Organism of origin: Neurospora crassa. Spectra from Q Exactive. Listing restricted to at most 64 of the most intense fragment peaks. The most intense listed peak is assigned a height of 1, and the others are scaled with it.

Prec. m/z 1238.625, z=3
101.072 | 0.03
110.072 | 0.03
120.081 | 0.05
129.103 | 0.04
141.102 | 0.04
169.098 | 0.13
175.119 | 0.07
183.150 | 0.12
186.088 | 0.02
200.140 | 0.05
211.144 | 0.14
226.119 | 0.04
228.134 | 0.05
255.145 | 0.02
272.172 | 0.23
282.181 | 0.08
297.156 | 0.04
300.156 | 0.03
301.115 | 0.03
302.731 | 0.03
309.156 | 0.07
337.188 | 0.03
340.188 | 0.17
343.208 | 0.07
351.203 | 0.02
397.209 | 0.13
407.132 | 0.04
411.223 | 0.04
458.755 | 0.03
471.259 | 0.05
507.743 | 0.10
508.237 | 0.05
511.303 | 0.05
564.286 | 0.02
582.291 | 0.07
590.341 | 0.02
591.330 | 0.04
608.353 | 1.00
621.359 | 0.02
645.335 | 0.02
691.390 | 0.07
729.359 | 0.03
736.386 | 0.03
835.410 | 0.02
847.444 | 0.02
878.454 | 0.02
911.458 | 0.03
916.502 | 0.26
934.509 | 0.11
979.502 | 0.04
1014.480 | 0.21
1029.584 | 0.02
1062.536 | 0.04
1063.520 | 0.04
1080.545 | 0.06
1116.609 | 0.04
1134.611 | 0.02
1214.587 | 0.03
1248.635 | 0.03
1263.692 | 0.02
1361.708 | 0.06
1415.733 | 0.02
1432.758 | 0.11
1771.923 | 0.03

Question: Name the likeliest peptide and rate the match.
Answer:
#1 NLSLGQQHTTPALAPLEPALDGQFSLPQT(ph)PPAAPR - confident

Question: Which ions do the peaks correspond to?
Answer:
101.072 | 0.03 [imm(Q)]
110.072 | 0.03 [imm(H)]
120.081 | 0.05 [imm(F)]
129.103 | 0.04 [?]
141.102 | 0.04 [internal PA-CO]
169.098 | 0.13 [internal PA]
175.119 | 0.07 [y1]
183.150 | 0.12 [internal PL-CO]
186.088 | 0.02 [internal GQ]
200.140 | 0.05 [a2]
211.144 | 0.14 [internal PL]
226.119 | 0.04 [internal PQ]
228.134 | 0.05 [b2]
255.145 | 0.02 [y2-NH3]
272.172 | 0.23 [y2]
282.181 | 0.08 [internal PAL]
297.156 | 0.04 [b3-H2O]
300.156 | 0.03 [internal TTP]
301.115 | 0.03 [internal DGQ]
302.731 | 0.03 [?]
309.156 | 0.07 [?]
337.188 | 0.03 [internal PPAA]
340.188 | 0.17 [internal PLE]
343.208 | 0.07 [y3]
351.203 | 0.02 [?]
397.209 | 0.13 [internal PALD]
407.132 | 0.04 [internal PQT(ph)]
411.223 | 0.04 [b4-NH3]
458.755 | 0.03 [y9-H3PO4 2+]
471.259 | 0.05 [?]
507.743 | 0.10 [y9 2+]
508.237 | 0.05 [y9 2+ M+1]
511.303 | 0.05 [y5]
564.286 | 0.02 [y10 2+]
582.291 | 0.07 [internal PALDGQ]
590.341 | 0.02 [?]
591.330 | 0.04 [y6-NH3]
608.353 | 1.00 [y6]
621.359 | 0.02 [internal PLEPAL]
645.335 | 0.02 [?]
691.390 | 0.07 [y7-H3PO4]
729.359 | 0.03 [?]
736.386 | 0.03 [?]
835.410 | 0.02 [?]
847.444 | 0.02 [?]
878.454 | 0.02 [b8]
911.458 | 0.03 [?]
916.502 | 0.26 [y9-H3PO4]
934.509 | 0.11 [?]
979.502 | 0.04 [b9]
1014.480 | 0.21 [y9]
1029.584 | 0.02 [y10-H3PO4]
1062.536 | 0.04 [b10-H2O]
1063.520 | 0.04 [b10-NH3]
1080.545 | 0.06 [b10]
1116.609 | 0.04 [y11-H3PO4]
1134.611 | 0.02 [?]
1214.587 | 0.03 [y11]
1248.635 | 0.03 [b12]
1263.692 | 0.02 [y12-H3PO4]
1361.708 | 0.06 [b13]
1415.733 | 0.02 [b14-NH3]
1432.758 | 0.11 [b14]
1771.923 | 0.03 [b17]

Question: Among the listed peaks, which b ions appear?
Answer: b2, b8, b9, b10, b12, b13, b14 and b17.